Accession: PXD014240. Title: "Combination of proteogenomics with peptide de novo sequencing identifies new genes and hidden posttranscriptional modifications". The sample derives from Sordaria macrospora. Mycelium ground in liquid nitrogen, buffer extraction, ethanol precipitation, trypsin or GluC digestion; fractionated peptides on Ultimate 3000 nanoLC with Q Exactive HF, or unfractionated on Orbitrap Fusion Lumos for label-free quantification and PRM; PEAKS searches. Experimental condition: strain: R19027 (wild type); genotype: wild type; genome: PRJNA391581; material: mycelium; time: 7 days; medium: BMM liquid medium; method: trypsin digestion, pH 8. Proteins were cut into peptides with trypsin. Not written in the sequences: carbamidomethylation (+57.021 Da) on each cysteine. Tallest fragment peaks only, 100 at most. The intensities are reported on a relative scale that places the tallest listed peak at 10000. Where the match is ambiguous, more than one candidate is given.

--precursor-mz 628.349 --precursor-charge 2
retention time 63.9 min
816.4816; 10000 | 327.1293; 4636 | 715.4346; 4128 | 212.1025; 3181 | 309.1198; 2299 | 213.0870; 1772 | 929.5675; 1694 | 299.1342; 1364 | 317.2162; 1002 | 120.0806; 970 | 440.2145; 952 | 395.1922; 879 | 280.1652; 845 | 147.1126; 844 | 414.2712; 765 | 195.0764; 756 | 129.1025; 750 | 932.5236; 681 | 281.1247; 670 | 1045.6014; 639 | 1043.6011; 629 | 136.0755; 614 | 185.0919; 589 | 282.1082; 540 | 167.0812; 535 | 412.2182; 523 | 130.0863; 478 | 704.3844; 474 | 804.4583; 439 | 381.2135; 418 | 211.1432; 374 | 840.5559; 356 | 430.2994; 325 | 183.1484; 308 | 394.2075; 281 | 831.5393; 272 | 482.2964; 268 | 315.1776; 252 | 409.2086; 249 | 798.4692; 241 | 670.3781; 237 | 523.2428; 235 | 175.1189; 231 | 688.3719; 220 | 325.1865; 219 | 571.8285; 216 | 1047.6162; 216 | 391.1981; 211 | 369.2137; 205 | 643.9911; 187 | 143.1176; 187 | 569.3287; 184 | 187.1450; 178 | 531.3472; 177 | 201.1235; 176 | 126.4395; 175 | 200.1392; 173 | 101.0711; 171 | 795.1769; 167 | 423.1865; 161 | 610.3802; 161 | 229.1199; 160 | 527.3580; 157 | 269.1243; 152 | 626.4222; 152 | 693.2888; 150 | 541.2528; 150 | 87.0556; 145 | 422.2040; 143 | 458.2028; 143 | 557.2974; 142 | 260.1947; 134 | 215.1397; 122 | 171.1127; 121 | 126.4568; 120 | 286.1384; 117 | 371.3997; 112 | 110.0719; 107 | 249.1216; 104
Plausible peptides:
  [Formyl]-SPNITSPTLGIK (favoured, 65%)
  S[Formyl]PNITSPTLGIK (outside chance, 20%)
The site of the modification is ambiguous.
Source protein: Heme haloperoxidase family profile domain-containing protein (SMACR_05111, A0A8S8ZRH4) | Residues: 2-13 | Organism: Sordaria macrospora
Annotated peaks for the first candidate:
147.1126  y1
260.1947  y2
317.2162  y3
430.2994  y4
531.3472  y5
715.4346  y7
816.4816  y8
929.5675  y9
1043.6011  y10
213.0870  b2
327.1293  b3
440.2145  b4
541.2528  b5
129.1025  y1-H2O
130.0863  y1-NH3
610.3802  y6-H2O
798.4692  y8-H2O
195.0764  b2-H2O
309.1198  b3-H2O
422.2040  b4-H2O
423.1865  b4-NH3
523.2428  b5-H2O
185.0919  a2
299.1342  a3
412.2182  a4
143.1176  internal LG-CO
171.1127  internal LG
187.1450  internal IT-CO
212.1025  internal PN
215.1397  internal IT
286.1384  internal TSP
325.1865  internal PNI
369.2137  internal PTLG
482.2964  internal PTLGI
87.0556  imm N